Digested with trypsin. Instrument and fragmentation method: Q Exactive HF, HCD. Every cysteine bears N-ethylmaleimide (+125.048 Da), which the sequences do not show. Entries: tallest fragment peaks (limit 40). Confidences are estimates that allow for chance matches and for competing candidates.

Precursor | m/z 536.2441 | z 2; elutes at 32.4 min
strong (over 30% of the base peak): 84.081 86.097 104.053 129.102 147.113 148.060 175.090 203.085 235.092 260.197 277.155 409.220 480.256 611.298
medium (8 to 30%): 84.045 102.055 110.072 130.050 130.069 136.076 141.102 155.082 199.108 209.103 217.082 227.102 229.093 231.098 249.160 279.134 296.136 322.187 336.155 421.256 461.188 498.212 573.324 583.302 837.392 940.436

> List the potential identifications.
1. MAASHLPESE, probability 99%

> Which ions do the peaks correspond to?
84.05,imm(E-H2O)
86.10,imm(L/I)
102.06,imm(E)
104.05,imm(M)
110.07,imm(H)
130.05,y1-H2O
148.06,y1
175.09,a2
199.11,internal PE-CO
203.09,b2
217.08,y2-H2O
227.10,internal PE
235.09,y2
296.14,internal ASH
409.22,internal ASHL
461.19,y4
498.21,b5
583.30,a6
611.30,b6
837.39,b8
940.44,y9

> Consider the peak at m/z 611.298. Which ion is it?
Ion: b6. m/z: 611.298. Corresponds to the first 6 residues (MAASHL), charge 1+.

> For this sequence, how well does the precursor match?
The theoretical m/z is 536.2424, which gives an error of +3.2 ppm.

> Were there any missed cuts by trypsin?
No missed cleavages.